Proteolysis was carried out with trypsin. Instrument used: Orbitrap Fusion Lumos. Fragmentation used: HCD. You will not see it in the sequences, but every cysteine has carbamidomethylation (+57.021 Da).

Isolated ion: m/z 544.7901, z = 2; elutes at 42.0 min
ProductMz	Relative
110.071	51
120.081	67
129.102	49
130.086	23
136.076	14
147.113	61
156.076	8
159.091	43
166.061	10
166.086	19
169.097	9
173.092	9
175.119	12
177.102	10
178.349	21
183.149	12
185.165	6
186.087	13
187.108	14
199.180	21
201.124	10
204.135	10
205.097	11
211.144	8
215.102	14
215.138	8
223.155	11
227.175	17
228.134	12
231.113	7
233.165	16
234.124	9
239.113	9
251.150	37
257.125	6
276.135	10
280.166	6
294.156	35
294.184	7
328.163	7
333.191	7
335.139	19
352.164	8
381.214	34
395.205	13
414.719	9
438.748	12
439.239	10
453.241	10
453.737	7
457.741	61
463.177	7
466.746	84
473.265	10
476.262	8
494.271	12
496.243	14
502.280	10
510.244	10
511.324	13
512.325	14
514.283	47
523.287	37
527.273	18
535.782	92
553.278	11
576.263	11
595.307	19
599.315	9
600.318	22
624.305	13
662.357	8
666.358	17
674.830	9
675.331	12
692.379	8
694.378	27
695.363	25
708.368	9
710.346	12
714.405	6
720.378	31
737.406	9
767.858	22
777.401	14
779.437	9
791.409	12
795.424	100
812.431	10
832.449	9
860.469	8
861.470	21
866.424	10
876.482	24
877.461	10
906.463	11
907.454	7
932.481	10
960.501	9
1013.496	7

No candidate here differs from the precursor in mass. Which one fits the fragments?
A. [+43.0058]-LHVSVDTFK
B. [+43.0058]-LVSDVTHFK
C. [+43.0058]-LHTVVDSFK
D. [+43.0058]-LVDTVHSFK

Choose C, [+43.0058]-LHTVVDSFK.

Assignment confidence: 90%
Assignments: H immonium 110.071 | F immonium 120.081 | a_1 129.102 | y_1-17 130.086 | y_1 147.113 | int(VD-28) 187.108 | int(TV) 201.124 | int(VD) 215.102 | int(HT) 239.113 | b_2 294.156 | y_2 294.184 | y_3 381.214 | b_3 395.205 | y_8-18^2 457.741 | y_8^2 466.746 | b_4-18 476.262 | b_4 494.271 | y_4 496.243 | p-18^2 535.782 | y_5 595.307 | y_6 694.378 | b_6 708.368 | y_7 795.424 | y_8 932.481